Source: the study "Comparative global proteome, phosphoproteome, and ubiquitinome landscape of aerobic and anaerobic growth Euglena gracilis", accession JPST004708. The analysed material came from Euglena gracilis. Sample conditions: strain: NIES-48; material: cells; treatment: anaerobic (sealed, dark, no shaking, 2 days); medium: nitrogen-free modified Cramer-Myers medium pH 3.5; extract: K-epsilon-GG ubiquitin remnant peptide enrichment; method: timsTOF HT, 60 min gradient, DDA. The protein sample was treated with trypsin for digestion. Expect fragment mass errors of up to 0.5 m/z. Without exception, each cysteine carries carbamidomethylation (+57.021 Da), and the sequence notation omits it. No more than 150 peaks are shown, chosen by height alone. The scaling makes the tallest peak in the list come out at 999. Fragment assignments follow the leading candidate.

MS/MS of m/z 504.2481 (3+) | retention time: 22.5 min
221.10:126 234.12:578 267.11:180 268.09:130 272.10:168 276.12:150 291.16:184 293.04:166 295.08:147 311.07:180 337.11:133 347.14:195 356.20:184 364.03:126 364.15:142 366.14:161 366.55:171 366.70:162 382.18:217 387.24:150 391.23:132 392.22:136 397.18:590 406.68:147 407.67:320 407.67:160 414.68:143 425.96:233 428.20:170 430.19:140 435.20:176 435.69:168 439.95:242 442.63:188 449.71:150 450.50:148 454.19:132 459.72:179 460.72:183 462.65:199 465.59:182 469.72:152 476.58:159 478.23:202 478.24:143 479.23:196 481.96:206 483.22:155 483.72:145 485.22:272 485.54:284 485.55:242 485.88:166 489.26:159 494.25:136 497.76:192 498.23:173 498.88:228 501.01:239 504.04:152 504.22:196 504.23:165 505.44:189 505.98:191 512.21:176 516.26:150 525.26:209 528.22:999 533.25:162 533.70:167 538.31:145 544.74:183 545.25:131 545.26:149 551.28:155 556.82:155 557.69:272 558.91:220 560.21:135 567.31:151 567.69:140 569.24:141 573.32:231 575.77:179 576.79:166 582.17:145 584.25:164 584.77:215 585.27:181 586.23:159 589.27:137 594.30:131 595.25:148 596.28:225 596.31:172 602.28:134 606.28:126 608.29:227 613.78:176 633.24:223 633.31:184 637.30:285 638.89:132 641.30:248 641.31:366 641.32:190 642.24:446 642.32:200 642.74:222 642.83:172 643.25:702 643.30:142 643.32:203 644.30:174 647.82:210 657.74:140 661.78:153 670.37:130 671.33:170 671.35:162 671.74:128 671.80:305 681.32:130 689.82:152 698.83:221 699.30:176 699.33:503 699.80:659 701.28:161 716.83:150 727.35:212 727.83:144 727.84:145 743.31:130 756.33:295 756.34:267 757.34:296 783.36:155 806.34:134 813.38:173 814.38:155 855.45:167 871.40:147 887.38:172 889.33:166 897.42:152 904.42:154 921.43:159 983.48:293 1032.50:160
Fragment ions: y2 (234.12) | y3 (397.18) | y4 (528.22) | y5 (641.31) | y6 (756.33) | y8^2 (573.32) | y9^2 (642.24) | y10^2 (699.80) | b3 (366.14) | b4 (608.29) | b6^2 (435.69) | b7 (983.48)
Candidate sequences: {"IDHK(gg)FDLMYSK": "99%"}
PTMs: a diglycine remnant of ubiquitin on K4 | Molecular formula: C68H103N17O20S | Calculated mass: 1509.7286 Da | Precursor mass error: -4.1 ppm | Share of listed intensity explained: 17% | Cleavages seen: 9 of 10 | Observed mass: 1509.722 Da